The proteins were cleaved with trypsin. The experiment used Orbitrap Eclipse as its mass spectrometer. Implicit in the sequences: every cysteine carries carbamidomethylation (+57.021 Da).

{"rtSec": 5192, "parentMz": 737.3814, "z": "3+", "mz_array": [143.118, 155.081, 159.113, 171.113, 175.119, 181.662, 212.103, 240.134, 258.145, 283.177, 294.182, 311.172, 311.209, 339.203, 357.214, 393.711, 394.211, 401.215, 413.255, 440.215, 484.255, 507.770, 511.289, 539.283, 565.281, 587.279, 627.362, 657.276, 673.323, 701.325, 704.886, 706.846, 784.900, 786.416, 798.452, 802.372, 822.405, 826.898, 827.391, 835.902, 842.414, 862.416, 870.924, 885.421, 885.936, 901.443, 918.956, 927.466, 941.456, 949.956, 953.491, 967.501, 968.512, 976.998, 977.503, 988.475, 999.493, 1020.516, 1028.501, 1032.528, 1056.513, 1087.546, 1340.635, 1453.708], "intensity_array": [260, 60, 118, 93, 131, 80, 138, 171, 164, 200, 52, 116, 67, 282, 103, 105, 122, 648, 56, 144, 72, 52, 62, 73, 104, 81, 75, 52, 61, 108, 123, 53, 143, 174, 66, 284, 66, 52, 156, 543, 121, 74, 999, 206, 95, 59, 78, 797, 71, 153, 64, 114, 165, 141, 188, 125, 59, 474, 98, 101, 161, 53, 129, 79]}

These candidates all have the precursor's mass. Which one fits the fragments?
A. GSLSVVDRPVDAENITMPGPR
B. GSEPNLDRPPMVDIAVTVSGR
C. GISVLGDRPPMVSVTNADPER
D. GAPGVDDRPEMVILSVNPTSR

C
Matched b and y ions stand at 4 for A, 1 for B, 20 for C and 1 for D.

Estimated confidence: 0.99
Peaks accounted for:
870.92,y16 2+
927.47,y17 2+
401.22,y3
1020.52,y19 2+
802.37,y7
339.20,b4-H2O
143.12,a2
977.50,y18 2+ isotope
240.13,b3-H2O
258.15,b3
784.90,y14 2+
977.00,y18 2+
175.12,y1
988.48,y9
704.89,b14 2+
842.41,y15 2+
701.33,y6
357.21,b4
171.11,b2
587.28,y5
918.96,y17-NH3 2+
862.42,y16-NH3 2+
798.45,b8
901.44,y8
706.85,y13 2+
1087.55,y10